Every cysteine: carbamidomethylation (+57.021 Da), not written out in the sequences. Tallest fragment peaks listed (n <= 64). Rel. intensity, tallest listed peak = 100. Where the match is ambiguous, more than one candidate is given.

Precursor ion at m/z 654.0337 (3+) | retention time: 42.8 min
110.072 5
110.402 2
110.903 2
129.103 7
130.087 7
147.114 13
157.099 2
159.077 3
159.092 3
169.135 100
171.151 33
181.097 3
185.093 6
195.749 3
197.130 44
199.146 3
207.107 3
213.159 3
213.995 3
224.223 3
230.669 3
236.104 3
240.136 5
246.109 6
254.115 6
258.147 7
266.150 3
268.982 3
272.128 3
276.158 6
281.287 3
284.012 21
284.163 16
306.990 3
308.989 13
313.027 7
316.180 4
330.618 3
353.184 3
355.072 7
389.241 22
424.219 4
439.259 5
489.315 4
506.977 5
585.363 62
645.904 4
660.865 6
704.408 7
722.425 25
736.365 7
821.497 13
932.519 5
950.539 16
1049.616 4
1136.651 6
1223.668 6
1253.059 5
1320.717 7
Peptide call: VVPVSASPSSVEVHPVLEK
Estimated confidence: secure, 99%
Modifications: none
Molecular formula: C88H146N22O28
Intensity explained: 77%
Bonds covered: 12 of 18
Taxon: Homo sapiens
Order taken from the database: P3-S7, P15-V16
Annotated peaks:
| m/z | ion |
|---|---|
| 110.072 | imm(H) |
| 129.103 | y1-H2O |
| 130.087 | y1-NH3 |
| 147.114 | y1 |
| 157.099 | internal SP-CO |
| 159.077 | internal SA |
| 169.135 | internal VP-CO |
| 171.151 | a2 |
| 185.093 | internal SP |
| 197.130 | internal VP |
| 199.146 | b2 |
| 246.109 | internal SAS |
| 254.115 | internal SPS-H2O |
| 258.147 | y2-H2O |
| 266.150 | internal PVS-H2O |
| 272.128 | internal SPS |
| 276.158 | y2 |
| 284.163 | internal PVS |
| 389.241 | y3 |
| 439.259 | internal PVLE |
| 585.363 | y5 |
| 660.865 | y12++ |
| 704.408 | y6-H2O |
| 722.425 | y6 |
| 821.497 | y7 |
| 932.519 | y8-H2O |
| 950.539 | y8 |
| 1049.616 | y9 |
| 1136.651 | y10 |
| 1223.668 | y11 |
| 1320.717 | y12 |

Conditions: Sampled organism(s): Homo sapiens. The spectra were recorded with HCD fragmentation.